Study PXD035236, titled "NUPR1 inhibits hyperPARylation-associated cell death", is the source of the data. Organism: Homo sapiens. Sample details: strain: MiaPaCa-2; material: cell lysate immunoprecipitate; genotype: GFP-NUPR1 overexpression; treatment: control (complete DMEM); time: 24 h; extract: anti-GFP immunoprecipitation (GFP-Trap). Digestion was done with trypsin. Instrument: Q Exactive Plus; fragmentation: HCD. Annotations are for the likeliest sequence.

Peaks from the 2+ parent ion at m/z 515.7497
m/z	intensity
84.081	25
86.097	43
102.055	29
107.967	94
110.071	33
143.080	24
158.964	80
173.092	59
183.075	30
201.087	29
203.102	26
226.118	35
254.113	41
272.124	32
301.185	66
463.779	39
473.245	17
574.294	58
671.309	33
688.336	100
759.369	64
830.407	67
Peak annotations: y2 (203.10); y4 (473.25); y5 (574.29); y6 (688.34); y7 (759.37); y8 (830.41); b2 (201.09); b3 (272.12); y6-NH3 (671.31); b2-H2O (183.08); b3-H2O (254.11); a1 (102.06); a2 (173.09); internal AA (143.08)
Assignment: EAAANTNRPS - very high
Chemical formula: C40H67N15O17; Mass error: +0.9 ppm; Bonds covered: 6 of 9; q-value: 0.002; Source protein: Nuclear protein 1 (NUPR1, O60356); Position in protein: 49-58; Taxon: Homo sapiens; Observed mass: 1029.485 Da; Termini: one end was not made by the enzyme